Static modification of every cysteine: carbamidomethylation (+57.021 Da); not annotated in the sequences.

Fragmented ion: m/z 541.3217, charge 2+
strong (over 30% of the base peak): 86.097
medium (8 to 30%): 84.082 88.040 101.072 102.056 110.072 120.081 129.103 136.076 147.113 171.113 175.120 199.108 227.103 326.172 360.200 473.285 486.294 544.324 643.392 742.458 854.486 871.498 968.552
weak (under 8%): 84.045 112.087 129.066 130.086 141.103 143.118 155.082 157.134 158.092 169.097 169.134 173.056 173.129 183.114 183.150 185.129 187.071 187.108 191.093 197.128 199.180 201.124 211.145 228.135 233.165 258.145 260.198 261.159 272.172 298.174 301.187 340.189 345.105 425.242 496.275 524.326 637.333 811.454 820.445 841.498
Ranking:
1) IPEVVAIAGGR, probability 99%
Mods: none | Chemical formula: C48H84N14O14 | Explained intensity: 63% | Cleavages seen: 8 of 10 | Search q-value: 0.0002 | Taxon: Streptomyces rimosus | Measured neutral mass: 1080.629 Da | Residues the ladder does not order: A8-G10
Fragment assignments:
- 84.05: Imm-E-H2O
- 86.10: Imm-L/I
- 101.07: internal-AG-CO
- 102.06: Imm-E
- 112.09: Imm-R-NH3
- 129.07: internal-AG
- 143.12: internal-VA-CO
- 157.13: internal-AI-CO
- 158.09: y1-NH3
- 171.11: internal-VA
- 175.12: y1
- 183.15: a2
- 185.13: internal-AI
- 199.11: internal-PE-CO
- 211.15: b2
- 227.10: internal-PE
- 326.17: internal-PEV
- 340.19: b3
- 360.20: y4
- 425.24: internal-PEVV
- 473.29: y5
- 496.28: internal-PEVVA
- 544.32: y6
- 643.39: y7
- 742.46: y8
- 854.49: y9-NH3
- 871.50: y9
- 968.55: y10

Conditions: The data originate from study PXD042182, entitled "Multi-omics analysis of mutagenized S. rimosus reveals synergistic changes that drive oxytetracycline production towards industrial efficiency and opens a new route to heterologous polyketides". The sample originates from Streptomyces rimosus subsp. rimosus. Conditions of this sample: material: cells. Digestion was done with trypsin. The mass spectrometer was Q Exactive HF. Peaks come from MaxQuant's processed lists, in which most multiply charged fragments are given as 1+.